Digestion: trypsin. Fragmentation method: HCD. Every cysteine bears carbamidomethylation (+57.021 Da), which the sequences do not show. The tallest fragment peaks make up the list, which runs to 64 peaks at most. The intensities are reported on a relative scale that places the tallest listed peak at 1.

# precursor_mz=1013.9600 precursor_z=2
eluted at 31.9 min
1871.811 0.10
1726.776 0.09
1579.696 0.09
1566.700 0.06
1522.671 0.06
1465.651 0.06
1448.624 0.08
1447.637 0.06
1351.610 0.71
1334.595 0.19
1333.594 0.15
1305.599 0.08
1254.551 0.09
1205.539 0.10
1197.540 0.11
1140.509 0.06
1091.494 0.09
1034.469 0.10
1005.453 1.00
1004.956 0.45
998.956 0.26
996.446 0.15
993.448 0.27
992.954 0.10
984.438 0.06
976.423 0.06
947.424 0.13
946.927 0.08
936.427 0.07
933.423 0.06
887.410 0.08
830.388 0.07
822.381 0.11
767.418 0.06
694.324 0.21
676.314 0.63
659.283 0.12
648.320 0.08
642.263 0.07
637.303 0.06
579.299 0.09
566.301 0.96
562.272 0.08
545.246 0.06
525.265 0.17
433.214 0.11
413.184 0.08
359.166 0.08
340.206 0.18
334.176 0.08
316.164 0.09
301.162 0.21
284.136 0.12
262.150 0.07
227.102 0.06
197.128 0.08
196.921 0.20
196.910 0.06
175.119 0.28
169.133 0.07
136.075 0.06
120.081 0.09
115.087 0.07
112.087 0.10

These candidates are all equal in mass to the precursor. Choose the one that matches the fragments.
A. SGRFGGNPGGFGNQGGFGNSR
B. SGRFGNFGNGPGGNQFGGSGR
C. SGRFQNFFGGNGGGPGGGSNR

A, i.e. SGRFGGNPGGFGNQGGFGNSR.

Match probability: 0.99
Interpreted peaks:
ion	m/z
y1	175.119
y2	262.150
y4	433.214
y6	637.303
y7	694.324
y8	822.381
y9	936.427
y10	993.448
y11	1140.509
y12	1197.540
y13	1254.551
y14	1351.610
y15	1465.651
y16	1522.671
y17	1579.696
y18	1726.776
b3	301.162
b6	562.272
b7	676.314
b9	830.388
b10	887.410
b11	1034.469
b12	1091.494
b13	1205.539
b14	1333.594
b16	1447.637
y3-NH3	359.166
y10-NH3	976.423
y14-NH3	1334.595
y15-NH3	1448.624
y19-NH3²⁺	933.423
b3-NH3	284.136
b6-NH3	545.246
b7-NH3	659.283
a7	648.320
a14	1305.599
prec-H2O²⁺	1004.956
prec-NH3²⁺	1005.453
immonium R-NH3	112.087
immonium F	120.081